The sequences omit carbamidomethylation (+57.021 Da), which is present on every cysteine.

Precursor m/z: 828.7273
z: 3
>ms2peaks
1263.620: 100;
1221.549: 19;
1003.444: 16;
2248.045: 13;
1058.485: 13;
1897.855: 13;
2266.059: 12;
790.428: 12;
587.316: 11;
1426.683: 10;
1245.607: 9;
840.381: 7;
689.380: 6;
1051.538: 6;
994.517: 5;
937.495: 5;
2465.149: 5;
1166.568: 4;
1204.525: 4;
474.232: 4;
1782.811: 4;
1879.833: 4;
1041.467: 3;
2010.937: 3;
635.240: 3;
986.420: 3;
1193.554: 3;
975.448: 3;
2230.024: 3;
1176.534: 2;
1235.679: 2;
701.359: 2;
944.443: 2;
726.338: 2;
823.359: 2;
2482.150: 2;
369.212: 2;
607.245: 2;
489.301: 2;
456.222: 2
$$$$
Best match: AFPSAINQDNYPN[Deamidated]GGFTAEQITK
Chance of being right: 0.99
Mods: deamidation on N13
Molecular formula: C110H162N28O38
Calculated monoisotopic mass: 2483.1605 Da
Error: -0.2 ppm
Intensity explained: 83%
Bonds covered: 14 of 22
Protein: Glutamyl endopeptidase (sspA, P0C1U8)
Position in protein: 133-155
Observed mass: 2483.160 Da
Residues the ladder does not order: A1-F2, P3-A5, Q8-D9, A18-E19, Q20-K23
Peak assignments: 369.212 = PSAI internal | 456.222 = b5-H2O | 474.232 = b5 | 489.301 = y4 | 587.316 = b6 | 689.380 = y6 | 701.359 = b7 | 790.428 = y7 | 937.495 = y8 | 944.443 = b9 | 994.517 = y9 | 1041.467 = b10-NH3 | 1051.538 = y10 | 1058.485 = b10 | 1166.568 = y11 | 1193.554 = a11 | 1204.525 = b11-NH3 | 1221.549 = b11 | 1245.607 = y12-H2O | 1263.620 = y12 | 1426.683 = y13 | 1879.833 = y17-H2O | 1897.855 = y17 | 2010.937 = y18 | 2248.045 = y21-H2O | 2266.059 = y21

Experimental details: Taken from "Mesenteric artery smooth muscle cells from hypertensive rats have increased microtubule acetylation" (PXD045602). This one is from Rattus norvegicus. Mesenteric arteries (100 µg) immunoprecipitated with anti-acetylated tubulin antibodies, eluted, modified FASP, trypsin plus Glu-C digestion, STAGE-tip cleanup; timsTOF Pro LC-MS/MS. The digest was prepared with trypsin. Acquisition instrument: timsTOF Pro. Processing: isotope clusters collapsed and converted to charge 1; other peaks left as measured.